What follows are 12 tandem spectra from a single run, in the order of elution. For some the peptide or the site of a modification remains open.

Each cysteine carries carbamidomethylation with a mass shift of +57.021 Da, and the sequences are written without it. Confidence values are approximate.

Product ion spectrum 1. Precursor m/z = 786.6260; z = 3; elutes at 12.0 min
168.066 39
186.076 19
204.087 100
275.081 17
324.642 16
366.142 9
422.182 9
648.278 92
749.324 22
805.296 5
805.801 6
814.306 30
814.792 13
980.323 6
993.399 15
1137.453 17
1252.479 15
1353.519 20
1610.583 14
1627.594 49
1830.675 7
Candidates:
1. N(HexNAc2Hex2)CTDGSDETPECSR | 90%
Formula: C87H140N22O50S2; Monoisotopic mass: 2356.8530 Da; Precursor error: +1.3 ppm
Matched peaks: 422.182 is y3, 648.278 is y5, 324.642 is y5(2+), 749.324 is y6, 993.399 is y8, 1137.453 is y10, 1252.479 is y11, 1353.519 is y12, 275.081 is b2, 980.323 is b9, 168.066 is HexNAc-2H2O oxonium, 186.076 is HexNAc-H2O oxonium, 204.087 is HexNAc oxonium, 366.142 is HexHexNAc oxonium, 814.306 is Y0(2+), 1627.594 is Y0, 1830.675 is Y1

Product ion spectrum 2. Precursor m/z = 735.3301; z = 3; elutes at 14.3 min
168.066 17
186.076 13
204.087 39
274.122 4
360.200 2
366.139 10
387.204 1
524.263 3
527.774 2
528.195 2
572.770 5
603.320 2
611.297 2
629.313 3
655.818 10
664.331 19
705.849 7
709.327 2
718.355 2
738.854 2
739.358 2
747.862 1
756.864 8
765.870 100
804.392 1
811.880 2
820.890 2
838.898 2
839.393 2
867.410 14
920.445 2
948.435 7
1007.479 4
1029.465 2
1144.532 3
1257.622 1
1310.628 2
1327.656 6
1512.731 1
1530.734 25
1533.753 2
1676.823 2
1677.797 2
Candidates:
1. ICIHSN(HexNAc2Hex2Fuc1)GSVNAR | 90%
Formula: C87H146N22O42S; Monoisotopic mass: 2202.9686 Da; Precursor error: -0.0 ppm
Matched peaks: 360.200 is y3, 603.320 is y6, 804.392 is y8, 527.774 is y10(2+), 274.122 is b2, 387.204 is b3, 524.263 is b4, 611.297 is b5, 168.066 is HexNAc-2H2O oxonium, 186.076 is HexNAc-H2O oxonium, 204.087 is HexNAc oxonium, 366.139 is HexHexNAc oxonium, 528.195 is Hex2HexNAc oxonium, 664.331 is Y0(2+), 765.870 is Y1(2+), 838.898 is Y1+Fuc(2+), 867.410 is Y2(2+), 948.435 is Y3(2+), 1029.465 is Y4(2+), 1327.656 is Y0, 1530.734 is Y1, 839.393 is Y1+Fuc(2+) isotope

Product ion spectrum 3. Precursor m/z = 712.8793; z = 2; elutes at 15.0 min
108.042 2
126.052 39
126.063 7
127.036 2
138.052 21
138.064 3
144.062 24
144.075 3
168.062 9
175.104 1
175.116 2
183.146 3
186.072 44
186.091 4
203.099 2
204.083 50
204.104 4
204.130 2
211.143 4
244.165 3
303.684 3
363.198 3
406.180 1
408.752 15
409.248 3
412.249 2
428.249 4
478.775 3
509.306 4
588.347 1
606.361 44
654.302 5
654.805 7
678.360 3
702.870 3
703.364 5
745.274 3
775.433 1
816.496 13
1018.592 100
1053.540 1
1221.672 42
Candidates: no peptide assigned

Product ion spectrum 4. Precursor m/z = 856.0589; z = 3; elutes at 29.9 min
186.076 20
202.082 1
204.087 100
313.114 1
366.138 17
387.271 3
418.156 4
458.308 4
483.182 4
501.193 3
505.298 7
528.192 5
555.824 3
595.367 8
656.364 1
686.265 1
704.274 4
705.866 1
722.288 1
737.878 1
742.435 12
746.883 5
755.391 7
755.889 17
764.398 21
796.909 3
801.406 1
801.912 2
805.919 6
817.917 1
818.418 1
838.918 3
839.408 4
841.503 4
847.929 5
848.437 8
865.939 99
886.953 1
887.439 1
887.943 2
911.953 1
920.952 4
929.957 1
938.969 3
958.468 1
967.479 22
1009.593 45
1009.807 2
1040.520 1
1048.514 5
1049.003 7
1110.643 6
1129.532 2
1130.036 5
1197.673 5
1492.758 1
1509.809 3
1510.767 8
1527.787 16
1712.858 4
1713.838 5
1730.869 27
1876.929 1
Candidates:
1. ESN(HexNAc2Hex3Fuc1)STPAVFHALVR | 90%
Formula: C107H172N22O50; Monoisotopic mass: 2565.1593 Da; Precursor error: -1.7 ppm
Matched peaks: 387.271 is y3, 458.308 is y4, 595.367 is y5, 742.435 is y6, 841.503 is y7, 1009.593 is y9, 505.298 is y9(2+), 1110.643 is y10, 555.824 is y10(2+), 1197.673 is y11, 656.364 is y12(2+), 418.156 is b4, 313.114 is b3-H2O, 501.193 is b5-H2O, 186.076 is HexNAc-H2O oxonium, 204.087 is HexNAc oxonium, 366.138 is HexHexNAc oxonium, 528.192 is Hex2HexNAc oxonium, 764.398 is Y0(2+), 865.939 is Y1(2+), 938.969 is Y1+Fuc(2+), 967.479 is Y2(2+), 1129.532 is Y4(2+), 1527.787 is Y0, 1730.869 is Y1, 1876.929 is Y1+Fuc, 202.082 is internal SN

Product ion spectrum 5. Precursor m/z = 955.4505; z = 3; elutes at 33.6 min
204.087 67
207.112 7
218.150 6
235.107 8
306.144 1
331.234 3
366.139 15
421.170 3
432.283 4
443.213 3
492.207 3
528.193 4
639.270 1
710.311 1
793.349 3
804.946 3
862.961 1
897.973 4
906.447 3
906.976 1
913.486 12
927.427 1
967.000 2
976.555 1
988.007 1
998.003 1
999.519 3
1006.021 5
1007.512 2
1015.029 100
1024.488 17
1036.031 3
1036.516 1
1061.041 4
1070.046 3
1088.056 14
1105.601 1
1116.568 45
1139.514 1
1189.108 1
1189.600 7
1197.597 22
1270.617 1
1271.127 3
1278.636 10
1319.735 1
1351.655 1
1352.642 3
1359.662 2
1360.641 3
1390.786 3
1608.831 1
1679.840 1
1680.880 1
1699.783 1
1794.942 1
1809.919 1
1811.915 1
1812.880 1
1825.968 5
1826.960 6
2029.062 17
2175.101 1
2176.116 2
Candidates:
1. YAADAFATIEKN(HexNAc2Hex3Fuc1)VTIAK | 90%
Formula: C123H198N22O55; Monoisotopic mass: 2863.3373 Da; Precursor error: -2.7 ppm
Matched peaks: 218.150 is y2, 331.234 is y3, 432.283 is y4, 235.107 is b2, 306.144 is b3, 421.170 is b4, 492.207 is b5, 639.270 is b6, 710.311 is b7, 1608.831 is b15, 1679.840 is b16, 793.349 is b8-H2O, 906.447 is b9-H2O, 207.112 is a2, 204.087 is HexNAc oxonium, 366.139 is HexHexNAc oxonium, 528.193 is Hex2HexNAc oxonium, 913.486 is Y0(2+), 1015.029 is Y1(2+), 1088.056 is Y1+Fuc(2+), 1116.568 is Y2(2+), 1189.600 is Y2+Fuc(2+), 1197.597 is Y3(2+), 1278.636 is Y4(2+), 1359.662 is Y5(2+), 1825.968 is Y0, 2029.062 is Y1, 2175.101 is Y1+Fuc, 1826.960 is Y0 isotope, 2176.116 is Y1+Fuc isotope

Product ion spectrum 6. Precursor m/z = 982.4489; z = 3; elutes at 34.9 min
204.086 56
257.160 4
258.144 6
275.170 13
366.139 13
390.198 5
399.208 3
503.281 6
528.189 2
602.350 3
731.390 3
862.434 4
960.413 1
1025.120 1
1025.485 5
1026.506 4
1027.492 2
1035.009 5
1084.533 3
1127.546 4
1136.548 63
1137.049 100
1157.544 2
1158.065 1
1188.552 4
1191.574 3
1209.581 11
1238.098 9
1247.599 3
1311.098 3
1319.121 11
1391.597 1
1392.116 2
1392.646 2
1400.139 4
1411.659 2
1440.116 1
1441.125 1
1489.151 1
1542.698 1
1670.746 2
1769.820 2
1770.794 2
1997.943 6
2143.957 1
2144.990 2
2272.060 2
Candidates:
1. NQRPN(HexNAc2Hex2Fuc1)GTIYYMEVLDQK | 90%
Formula: C124H197N27O53S; Monoisotopic mass: 2944.3271 Da; Precursor error: -0.7 ppm
Matched peaks: 275.170 is y2, 390.198 is y3, 503.281 is y4, 602.350 is y5, 731.390 is y6, 862.434 is y7, 1025.485 is y8, 1188.552 is y9, 399.208 is b3, 257.160 is y2-H2O, 258.144 is y2-NH3, 1026.506 is b9-H2O, 1027.492 is b9-NH3, 204.086 is HexNAc oxonium, 366.139 is HexHexNAc oxonium, 528.189 is Hex2HexNAc oxonium, 1035.009 is Y0(2+), 1136.548 is Y1(2+), 1209.581 is Y1+Fuc(2+), 1319.121 is Y3(2+), 1400.139 is Y4(2+), 1137.049 is Y1(2+) isotope

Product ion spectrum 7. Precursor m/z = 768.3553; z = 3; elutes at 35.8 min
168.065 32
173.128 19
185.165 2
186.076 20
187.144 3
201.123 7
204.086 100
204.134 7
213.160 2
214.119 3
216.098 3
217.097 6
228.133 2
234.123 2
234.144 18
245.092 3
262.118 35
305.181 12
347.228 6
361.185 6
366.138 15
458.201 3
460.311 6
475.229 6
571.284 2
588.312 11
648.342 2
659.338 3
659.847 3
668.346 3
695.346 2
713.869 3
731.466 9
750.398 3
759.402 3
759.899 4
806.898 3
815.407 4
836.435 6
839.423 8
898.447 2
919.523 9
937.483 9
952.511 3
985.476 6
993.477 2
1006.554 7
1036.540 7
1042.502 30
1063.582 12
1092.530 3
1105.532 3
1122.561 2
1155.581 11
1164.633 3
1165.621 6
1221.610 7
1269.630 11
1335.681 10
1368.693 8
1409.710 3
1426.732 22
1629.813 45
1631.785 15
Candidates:
1. FNVNLGSYNITGK carrying about 876 Da of N-glycan of unsettled composition | 90%
Matched peaks: 204.134 is y2, 305.181 is y3, 839.423 is y8, 952.511 is y9, 1165.621 is y11, 262.118 is b2, 361.185 is b3, 475.229 is b4, 588.312 is b5, 1122.561 is b10, 201.123 is y4-NH3(2+), 245.092 is b2-NH3, 458.201 is b4-NH3, 571.284 is b5-NH3, 1105.532 is b10-NH3, 234.123 is a2, 168.065 is HexNAc-2H2O oxonium, 186.076 is HexNAc-H2O oxonium, 204.086 is HexNAc oxonium, 366.138 is HexHexNAc oxonium, 713.869 is Y0(2+), 815.407 is Y1(2+), 1426.732 is Y0, 1629.813 is Y1, 214.119 is internal NV, 228.133 is internal NL

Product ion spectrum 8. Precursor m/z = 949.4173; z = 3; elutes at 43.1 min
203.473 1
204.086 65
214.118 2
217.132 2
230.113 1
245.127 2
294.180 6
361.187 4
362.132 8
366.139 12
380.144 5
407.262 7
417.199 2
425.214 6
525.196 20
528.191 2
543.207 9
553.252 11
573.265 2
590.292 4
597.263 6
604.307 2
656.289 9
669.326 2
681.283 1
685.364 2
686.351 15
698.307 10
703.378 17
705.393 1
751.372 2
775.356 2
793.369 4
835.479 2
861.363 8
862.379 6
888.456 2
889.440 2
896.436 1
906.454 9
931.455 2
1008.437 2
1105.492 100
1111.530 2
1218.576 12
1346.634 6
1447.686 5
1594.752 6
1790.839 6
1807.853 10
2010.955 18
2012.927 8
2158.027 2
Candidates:
1. VNFTQIPFYTGDYSR carrying about 1038 Da of N-glycan of unsettled composition | 90%
Matched peaks: 425.214 is y3, 597.263 is y5, 698.307 is y6, 1008.437 is y8, 1105.492 is y9, 553.252 is y9(2+), 1218.576 is y10, 1346.634 is y11, 1447.686 is y12, 1594.752 is y13, 214.118 is b2, 361.187 is b3, 590.292 is b5, 703.378 is b6, 245.127 is y2-NH3, 681.283 is y6-NH3, 573.265 is b5-NH3, 685.364 is b6-H2O, 686.351 is b6-NH3, 204.086 is HexNAc oxonium, 366.139 is HexHexNAc oxonium, 528.191 is Hex2HexNAc oxonium, 1807.853 is Y0, 2010.955 is Y1, 230.113 is internal TQ

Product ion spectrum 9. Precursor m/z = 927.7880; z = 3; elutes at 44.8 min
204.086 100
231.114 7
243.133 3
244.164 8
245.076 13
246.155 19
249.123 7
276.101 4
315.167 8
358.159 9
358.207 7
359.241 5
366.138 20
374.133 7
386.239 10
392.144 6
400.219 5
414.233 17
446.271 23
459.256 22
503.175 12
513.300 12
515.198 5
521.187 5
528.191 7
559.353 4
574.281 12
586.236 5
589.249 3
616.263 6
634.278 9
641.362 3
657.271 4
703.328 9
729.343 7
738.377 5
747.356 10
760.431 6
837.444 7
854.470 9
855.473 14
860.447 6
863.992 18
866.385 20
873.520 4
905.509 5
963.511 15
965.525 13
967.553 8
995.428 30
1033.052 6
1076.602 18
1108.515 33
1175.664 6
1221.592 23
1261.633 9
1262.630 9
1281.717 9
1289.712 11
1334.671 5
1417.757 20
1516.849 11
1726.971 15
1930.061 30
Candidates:
1. LSNVVQNVISN(HexNAc2Hex4)ISIAR | 90%
Formula: C114H197N25O54; Monoisotopic mass: 2780.3438 Da; Precursor error: -0.6 ppm
Matched peaks: 246.155 is y2, 359.241 is y3, 446.271 is y4, 559.353 is y5, 760.431 is y7, 873.520 is y8, 315.167 is b3, 414.233 is b4, 513.300 is b5, 641.362 is b6, 854.470 is b8, 967.553 is b9, 1281.717 is b12, 738.377 is b7-NH3, 837.444 is b8-NH3, 386.239 is a4, 204.086 is HexNAc oxonium, 366.138 is HexHexNAc oxonium, 528.191 is Hex2HexNAc oxonium, 863.992 is Y0(2+), 965.525 is Y1(2+), 1726.971 is Y0, 1930.061 is Y1, 400.219 is internal SNVV

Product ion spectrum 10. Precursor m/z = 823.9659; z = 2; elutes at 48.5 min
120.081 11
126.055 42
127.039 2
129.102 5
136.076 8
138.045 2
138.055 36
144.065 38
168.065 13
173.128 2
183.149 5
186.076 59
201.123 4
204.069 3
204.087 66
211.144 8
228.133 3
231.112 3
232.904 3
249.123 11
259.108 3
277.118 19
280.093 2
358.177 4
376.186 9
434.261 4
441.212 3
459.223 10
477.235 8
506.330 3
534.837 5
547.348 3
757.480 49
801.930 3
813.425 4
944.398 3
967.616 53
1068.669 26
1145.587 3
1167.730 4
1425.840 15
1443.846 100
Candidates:
1. EFVTPIPIISLSK plus O-linked sugar of composition HexNAc1 (+203.079 Da), site not determined | 90%
Matched peaks: 434.261 is y4, 547.348 is y5, 757.480 is y7, 967.616 is y9, 1068.669 is y10, 534.837 is y10(2+), 1167.730 is y11, 277.118 is b2, 376.186 is b3, 477.235 is b4, 129.102 is y1-H2O, 259.108 is b2-H2O, 358.177 is b3-H2O, 459.223 is b4-H2O, 249.123 is a2, 138.055 is HexNAc fragment oxonium, 144.065 is HexNAc fragment oxonium, 168.065 is HexNAc-2H2O oxonium, 186.076 is HexNAc-H2O oxonium, 204.087 is HexNAc oxonium, 1443.846 is Y0, 173.128 is internal VT-CO, 183.149 is internal PI-CO, 201.123 is internal VT, 211.144 is internal PI, 120.081 is imm(F)

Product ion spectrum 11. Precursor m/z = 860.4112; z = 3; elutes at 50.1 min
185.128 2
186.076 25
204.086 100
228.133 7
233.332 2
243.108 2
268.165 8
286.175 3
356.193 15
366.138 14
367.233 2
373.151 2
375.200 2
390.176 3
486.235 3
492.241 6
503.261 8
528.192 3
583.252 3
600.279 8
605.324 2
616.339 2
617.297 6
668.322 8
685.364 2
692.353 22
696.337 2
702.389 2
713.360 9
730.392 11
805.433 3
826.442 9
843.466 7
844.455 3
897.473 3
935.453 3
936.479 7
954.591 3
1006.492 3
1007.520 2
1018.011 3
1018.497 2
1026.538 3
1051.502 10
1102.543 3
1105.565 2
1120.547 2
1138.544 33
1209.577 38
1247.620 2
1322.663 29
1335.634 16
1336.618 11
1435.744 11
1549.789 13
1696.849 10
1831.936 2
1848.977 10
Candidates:
1. LNQFNLLASDMISLN(HexNAc2Hex2)R | 90%
Formula: C108H179N25O45S; Monoisotopic mass: 2578.2208 Da; Precursor error: -3.5 ppm
Matched peaks: 935.453 is y8, 1006.492 is y9, 228.133 is b2, 356.193 is b3, 503.261 is b4, 617.297 is b5, 730.392 is b6, 843.466 is b7, 1247.620 is b11, 1102.543 is y10-NH3, 486.235 is b4-NH3, 600.279 is b5-NH3, 713.360 is b6-NH3, 826.442 is b7-NH3, 897.473 is b8-NH3, 702.389 is a6, 186.076 is HexNAc-H2O oxonium, 204.086 is HexNAc oxonium, 366.138 is HexHexNAc oxonium, 528.192 is Hex2HexNAc oxonium, 1026.538 is Y1(2+), 1848.977 is Y0, 185.128 is internal LA, 243.108 is internal NQ, 375.200 is internal FNL, 390.176 is internal NQF

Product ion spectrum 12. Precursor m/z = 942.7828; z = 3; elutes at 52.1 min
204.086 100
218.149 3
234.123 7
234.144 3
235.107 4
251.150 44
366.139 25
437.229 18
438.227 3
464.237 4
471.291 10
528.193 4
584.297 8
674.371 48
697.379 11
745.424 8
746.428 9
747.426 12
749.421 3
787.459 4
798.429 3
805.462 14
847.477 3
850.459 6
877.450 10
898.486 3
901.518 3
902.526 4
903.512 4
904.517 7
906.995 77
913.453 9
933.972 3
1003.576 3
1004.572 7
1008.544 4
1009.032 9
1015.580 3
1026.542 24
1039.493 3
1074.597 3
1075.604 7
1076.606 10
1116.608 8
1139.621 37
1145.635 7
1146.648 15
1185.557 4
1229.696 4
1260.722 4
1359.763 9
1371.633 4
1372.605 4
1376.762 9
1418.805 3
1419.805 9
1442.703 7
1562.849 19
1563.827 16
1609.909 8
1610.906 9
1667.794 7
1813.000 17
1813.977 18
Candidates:
1. IHWFLTDIIPIN(HexNAc2Hex5)K | 90%
Formula: C125H196N20O53; Monoisotopic mass: 2825.3257 Da; Precursor error: +0.3 ppm
Matched peaks: 471.291 is y4, 1359.763 is y11, 251.150 is b2, 437.229 is b3, 584.297 is b4, 697.379 is b5, 798.429 is b6, 913.453 is b7, 1026.542 is b8, 1139.621 is b9, 204.086 is HexNAc oxonium, 366.139 is HexHexNAc oxonium, 528.193 is Hex2HexNAc oxonium, 805.462 is Y0(2+), 906.995 is Y1(2+), 1609.909 is Y0, 1813.000 is Y1, 1610.906 is Y0 isotope

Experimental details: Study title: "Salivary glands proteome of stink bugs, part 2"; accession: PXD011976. The analysed material came from Nezara viridula. Protease for the digest: trypsin. Instrument for these spectra: Q Exactive Plus.